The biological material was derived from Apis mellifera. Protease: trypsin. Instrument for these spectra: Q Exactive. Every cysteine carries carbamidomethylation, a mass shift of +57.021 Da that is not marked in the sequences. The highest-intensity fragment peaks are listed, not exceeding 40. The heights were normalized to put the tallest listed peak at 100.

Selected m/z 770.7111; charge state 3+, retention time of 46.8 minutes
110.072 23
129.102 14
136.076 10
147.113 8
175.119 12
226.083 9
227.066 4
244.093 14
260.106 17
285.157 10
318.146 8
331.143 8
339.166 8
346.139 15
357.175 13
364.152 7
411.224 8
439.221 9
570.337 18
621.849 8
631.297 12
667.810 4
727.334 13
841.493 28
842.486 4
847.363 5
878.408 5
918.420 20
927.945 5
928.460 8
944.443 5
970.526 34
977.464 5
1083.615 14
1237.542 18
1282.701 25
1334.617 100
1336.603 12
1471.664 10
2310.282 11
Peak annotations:
110.072,imm(H)
136.076,imm(Y)
175.119,y1
226.083,b2-H2O
227.066,b2-NH3
244.093,b2
285.157,VNA internal
318.146,PGY internal
339.166,b3-H2O
357.175,b3
439.221,b4-NH3
631.297,y5
667.810,y12++
727.334,y13-H2O++
847.363,y7
878.408,y16++
918.420,y8
927.945,y17++
1237.542,y11
1334.617,y12
1471.664,y13
What it could be:
  QDLVVNAVHPGYVATDMTSHR, probability 90%
PTMs: none
Chemical formula: C99H156N30O32S
Calculated monoisotopic mass: 2309.1223 Da
Mass error: -4.7 ppm
Intensity explained: 56%
Backbone bonds with an ion: 11 of 20
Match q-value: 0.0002
Protein: carbonyl reductase (NADPH) (LOC551072, A0A7M7GWA9)
Position in protein: 214-234
Precursor neutral mass: 2309.111 Da
Order taken from the database: Q1-D2, N6-V8, G11-V13, T15-D16, M17-H20
Likely also present: MQAQIEGTLPQLGR/2 at m/z 771.41, with b2 260.106, b3 331.143, y5 570.337, y9 970.526, y10 1083.615, y12 1282.701